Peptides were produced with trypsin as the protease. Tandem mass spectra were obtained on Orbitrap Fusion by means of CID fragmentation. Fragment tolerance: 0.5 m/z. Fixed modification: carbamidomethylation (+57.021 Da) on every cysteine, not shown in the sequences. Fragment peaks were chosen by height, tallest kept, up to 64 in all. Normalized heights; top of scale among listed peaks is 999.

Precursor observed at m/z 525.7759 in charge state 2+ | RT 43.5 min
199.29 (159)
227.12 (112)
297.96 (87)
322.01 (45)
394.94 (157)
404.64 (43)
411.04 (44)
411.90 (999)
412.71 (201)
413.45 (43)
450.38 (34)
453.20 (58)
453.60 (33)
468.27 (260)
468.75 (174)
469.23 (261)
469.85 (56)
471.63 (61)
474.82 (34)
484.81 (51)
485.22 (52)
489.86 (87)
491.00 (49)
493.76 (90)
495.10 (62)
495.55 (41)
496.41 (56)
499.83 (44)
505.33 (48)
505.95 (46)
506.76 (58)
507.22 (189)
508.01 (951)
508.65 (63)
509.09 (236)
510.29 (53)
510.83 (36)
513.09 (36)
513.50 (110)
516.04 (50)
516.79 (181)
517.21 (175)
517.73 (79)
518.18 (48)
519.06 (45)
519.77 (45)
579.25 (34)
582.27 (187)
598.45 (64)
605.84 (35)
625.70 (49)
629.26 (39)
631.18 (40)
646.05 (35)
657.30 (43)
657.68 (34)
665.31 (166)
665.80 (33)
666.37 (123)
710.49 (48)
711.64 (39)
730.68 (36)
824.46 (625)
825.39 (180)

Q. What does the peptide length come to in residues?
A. The peptide is 8 residues long.

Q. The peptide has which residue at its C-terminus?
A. R (arginine).

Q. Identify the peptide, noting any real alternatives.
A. LLNQEMFR (firm, 99%)

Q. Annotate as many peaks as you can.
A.
ion	m/z
a2	199.29
b2	227.12
y3	453.20
b4	469.23
p-18^2	516.79
y4	582.27
b5	598.45
y6	824.46
y6+i	825.39